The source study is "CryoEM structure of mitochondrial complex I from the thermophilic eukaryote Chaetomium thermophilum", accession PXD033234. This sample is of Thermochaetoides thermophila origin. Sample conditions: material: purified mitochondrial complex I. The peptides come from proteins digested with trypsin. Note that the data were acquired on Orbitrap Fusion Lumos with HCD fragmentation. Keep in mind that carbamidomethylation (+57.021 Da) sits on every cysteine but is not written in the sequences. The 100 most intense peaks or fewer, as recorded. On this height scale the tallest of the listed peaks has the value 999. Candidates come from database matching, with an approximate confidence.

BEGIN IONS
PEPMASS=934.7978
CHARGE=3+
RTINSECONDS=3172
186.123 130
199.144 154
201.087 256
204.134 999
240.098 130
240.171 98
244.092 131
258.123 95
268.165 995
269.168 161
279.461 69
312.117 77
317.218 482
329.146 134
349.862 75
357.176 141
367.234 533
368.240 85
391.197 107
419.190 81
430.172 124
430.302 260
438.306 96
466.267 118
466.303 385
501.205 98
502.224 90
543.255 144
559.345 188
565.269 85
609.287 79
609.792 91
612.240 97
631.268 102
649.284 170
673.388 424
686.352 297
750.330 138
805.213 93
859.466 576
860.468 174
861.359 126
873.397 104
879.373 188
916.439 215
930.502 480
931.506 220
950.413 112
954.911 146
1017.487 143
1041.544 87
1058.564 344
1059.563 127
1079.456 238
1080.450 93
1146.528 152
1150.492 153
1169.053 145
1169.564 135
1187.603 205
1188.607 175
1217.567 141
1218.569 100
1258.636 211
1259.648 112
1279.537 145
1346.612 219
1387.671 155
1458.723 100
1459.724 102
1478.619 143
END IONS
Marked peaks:
186.123	y2-H2O+
199.144	b2+
201.087	EA internal
204.134	y2+
244.092	NE internal
258.123	AW internal
268.165	VPA internal
269.168	VPA internal isotope
317.218	y3+
329.146	AEQ internal
357.176	NEL internal
367.234	b4+
368.240	b4+ isotope
419.190	PTGY internal
430.172	WNE internal
430.302	y4+
438.306	a5+
466.267	PAVPT internal
466.303	b5+
543.255	WNEL internal
559.345	y5+
649.284	PTGYTE internal
673.388	y6+
859.466	y7+
860.468	y7+ isotope
930.502	y8+
931.506	y8+ isotope
1041.544	y9-NH3+
1058.564	y9+
1059.563	y9+ isotope
1169.053	y21++
1169.564	y21++ isotope
1187.603	y10+
1188.607	y10+ isotope
1258.636	y11+
1259.648	y11+ isotope
1458.723	y13+
1459.724	y13+ isotope
Candidates, best first: {"VVPAVPTGYTETEAEAEQAWNELIGK": 0.99}
PTMs: none
Molecular formula: C125H192N30O43
Calculated monoisotopic mass: 2801.3760 Da
Explained intensity: 69%
Backbone bonds with an ion: 14 of 25
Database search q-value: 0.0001
From protein: Putative rab guanyl-nucleotide exchange factor (CTHT_0000130, G0RXR6)
Protein positions: 270-295
Organism: Chaetomium thermophilum
Neutral mass: 2801.372 Da
Stretches of unproven order: P3-A4, P6-E13, A14-E15, G25-K26